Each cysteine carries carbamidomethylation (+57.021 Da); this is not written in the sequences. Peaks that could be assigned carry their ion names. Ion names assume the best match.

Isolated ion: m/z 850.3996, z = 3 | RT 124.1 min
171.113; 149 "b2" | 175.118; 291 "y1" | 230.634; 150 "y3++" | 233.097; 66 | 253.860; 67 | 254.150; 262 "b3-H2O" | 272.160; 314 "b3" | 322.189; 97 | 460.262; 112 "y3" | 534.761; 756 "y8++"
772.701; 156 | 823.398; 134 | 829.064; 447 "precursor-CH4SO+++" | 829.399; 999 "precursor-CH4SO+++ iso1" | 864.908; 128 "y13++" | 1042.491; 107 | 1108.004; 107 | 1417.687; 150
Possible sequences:
1. GITMGFVDLM(ox)REDHVEQDRER: 0.90
Modifications: oxidation on M10
Chemical formula: C105H169N33O37S2
Calculated monoisotopic mass: 2548.1799 Da
Precursor mass error: -1.1 ppm
Cleavages seen: 6 of 20
Order not fixed by the main ion series: G1-I2, M4-D8, L9-D13, H14-D18, R19-E20

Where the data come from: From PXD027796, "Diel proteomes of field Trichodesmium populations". Field populations of the nitrogen-fixing cyanobacterium Trichodesmium were sampled over a diel cycle in the subtropical Atlantic to follow day-night oscillations of the proteome. Colonies were collected in biological triplicate at several time points, and the study asks how photosynthesis and nitrogen fixation can occur together during the day. The sample: organism: Trichodesmium; material: colonies of mixed morphology; setting: open ocean surface, subtropical Atlantic; extract: SDS protein extract, tryptic digest. enzyme=trypsin. Instrument | Q Exactive HF.